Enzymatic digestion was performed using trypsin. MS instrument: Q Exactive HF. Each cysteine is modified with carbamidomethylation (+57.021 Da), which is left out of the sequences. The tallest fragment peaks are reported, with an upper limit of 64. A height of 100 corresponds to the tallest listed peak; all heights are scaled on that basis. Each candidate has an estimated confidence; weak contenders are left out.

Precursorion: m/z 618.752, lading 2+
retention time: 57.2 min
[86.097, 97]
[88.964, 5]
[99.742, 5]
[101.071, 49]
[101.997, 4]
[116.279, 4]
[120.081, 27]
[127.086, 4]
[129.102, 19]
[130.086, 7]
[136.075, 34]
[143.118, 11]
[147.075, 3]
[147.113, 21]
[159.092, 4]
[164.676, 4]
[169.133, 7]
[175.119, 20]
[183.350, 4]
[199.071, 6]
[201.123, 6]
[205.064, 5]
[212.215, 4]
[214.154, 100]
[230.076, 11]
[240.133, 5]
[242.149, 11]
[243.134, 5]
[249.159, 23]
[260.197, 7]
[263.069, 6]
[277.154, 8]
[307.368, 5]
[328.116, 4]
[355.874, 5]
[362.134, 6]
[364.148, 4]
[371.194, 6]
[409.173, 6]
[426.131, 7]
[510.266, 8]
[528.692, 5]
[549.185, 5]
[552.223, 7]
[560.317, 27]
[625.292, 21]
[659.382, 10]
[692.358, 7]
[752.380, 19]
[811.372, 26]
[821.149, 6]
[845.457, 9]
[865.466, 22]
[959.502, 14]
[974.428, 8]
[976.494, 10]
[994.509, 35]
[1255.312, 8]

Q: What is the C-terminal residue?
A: R (arginine).

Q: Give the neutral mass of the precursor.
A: With 1.00728 as the proton mass, (m/z − 1.00728) × 2 = 1235.489 Da.

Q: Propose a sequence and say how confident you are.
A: {"M(ox)DYWDSFTR": "confident"}

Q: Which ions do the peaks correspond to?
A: 120.081 = imm F; 136.075 = imm Y; 159.092 = imm W; 175.119 = y1; 199.071 = b2-CH4SO; 263.069 = b2; 362.134 = b3-CH4SO; 426.131 = b3; 510.266 = y4; 625.292 = y5; 811.372 = y6; 974.428 = y7

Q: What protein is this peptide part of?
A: 1-phosphatidylinositol-5-phosphate 4-kinase (A0A5K4FBY6), residues 99 to 107; number of other genes with the same peptide: 7.

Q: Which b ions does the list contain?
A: b2 and b3.

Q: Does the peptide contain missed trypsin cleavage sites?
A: No.

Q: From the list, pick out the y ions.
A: y1, y4, y5, y6 and y7.